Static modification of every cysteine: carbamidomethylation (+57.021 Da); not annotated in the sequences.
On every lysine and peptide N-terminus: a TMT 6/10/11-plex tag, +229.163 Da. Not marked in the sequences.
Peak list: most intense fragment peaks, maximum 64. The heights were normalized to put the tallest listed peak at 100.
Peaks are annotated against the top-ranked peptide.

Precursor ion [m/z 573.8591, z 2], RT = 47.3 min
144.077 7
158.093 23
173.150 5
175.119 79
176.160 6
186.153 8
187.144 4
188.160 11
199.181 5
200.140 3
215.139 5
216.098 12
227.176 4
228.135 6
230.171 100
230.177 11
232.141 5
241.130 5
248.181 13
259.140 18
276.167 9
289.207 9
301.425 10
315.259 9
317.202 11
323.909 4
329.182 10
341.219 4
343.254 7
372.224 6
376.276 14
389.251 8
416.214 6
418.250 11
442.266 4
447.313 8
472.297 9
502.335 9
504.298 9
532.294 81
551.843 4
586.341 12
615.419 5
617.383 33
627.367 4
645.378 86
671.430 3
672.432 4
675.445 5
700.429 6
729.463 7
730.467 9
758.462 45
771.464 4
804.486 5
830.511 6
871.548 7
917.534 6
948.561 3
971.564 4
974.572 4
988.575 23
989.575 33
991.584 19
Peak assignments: {"175.119": "y1", "276.167": "y2", "389.251": "y3", "502.335": "y4", "615.419": "y5", "729.463": "y6", "830.511": "y7", "317.202": "b1", "418.250": "b2", "532.294": "b3", "645.378": "b4", "758.462": "b5", "871.548": "b6", "158.093": "y1-NH3", "259.140": "y2-NH3", "372.224": "y3-NH3", "627.367": "b4-H2O", "289.207": "a1", "504.298": "a3", "617.383": "a4", "730.467": "a5", "187.144": "internal LT-CO", "199.181": "internal LL-CO", "200.140": "internal NL-CO", "215.139": "internal LT", "216.098": "internal TN", "227.176": "internal LL", "228.135": "internal NL", "329.182": "internal TNL", "341.219": "internal NLL", "442.266": "internal TNLL", "230.171": "whole tag"}
Proposed peptide: STNLLLTR - 0.99
Modifications: only the fixed ones; Chemical formula: C47[13C]4H92N13[15N]O15; Cleavages seen: 7 of 7; Residues the ladder does not order: none

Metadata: Source species: Mus musculus. Sample details: run type: fraction series; material: hippocampus; time: 12 months of age; extract: RIPA-insoluble fraction (8 M urea, 2% SDS); tmt mix: wild type and N40K transgenic; fraction: 15. Protease: trypsin. Spectra were recorded on Q Exactive HF using HCD fragmentation.